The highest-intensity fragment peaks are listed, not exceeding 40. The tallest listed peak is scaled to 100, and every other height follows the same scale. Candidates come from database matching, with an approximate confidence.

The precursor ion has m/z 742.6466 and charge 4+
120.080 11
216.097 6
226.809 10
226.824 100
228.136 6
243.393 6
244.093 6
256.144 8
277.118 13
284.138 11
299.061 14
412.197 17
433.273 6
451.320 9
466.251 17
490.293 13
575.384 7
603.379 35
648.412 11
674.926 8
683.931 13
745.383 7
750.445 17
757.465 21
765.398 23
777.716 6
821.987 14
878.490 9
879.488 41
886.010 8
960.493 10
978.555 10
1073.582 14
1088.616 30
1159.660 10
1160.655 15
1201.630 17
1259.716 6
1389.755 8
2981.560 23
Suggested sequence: [TMTpro]-QGLFEVQDAASQMVAPLLGIEPGHR (99%)
Modifications: a TMTpro tag on the N-terminus; Formula: C125[13C]7H212N34[15N]2O39S; Explained intensity: 41%; Cleavages seen: 12 of 24; Protein: Putative sun protein (sun, Q6MNX6); Location: 196-220; Residues the ladder does not order: Q7-Q12, M13-V14, P16-L17, G19-E21, P22-R25
Marked peaks: imm F = 120.080, b1 = 433.273, y4 = 466.251, b2 = 490.293, a3 = 575.384, b3 = 603.379, b4 = 750.445, y7 = 765.398, y8 = 878.490, b5 = 879.488, b6 = 978.555, y10 = 1088.616, y11 = 1159.660, y11 isotope = 1160.655, y13 = 1389.755

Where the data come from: Sample origin: Bdellovibrio bacteriovorus HD100. The sample: strain: HD100 and K-12 MG1655; material: cell pellet; genotype: wild type; medium: Ca/HEPES buffer. Digestion protease: trypsin. Instrument of acquisition: Orbitrap Fusion Lumos.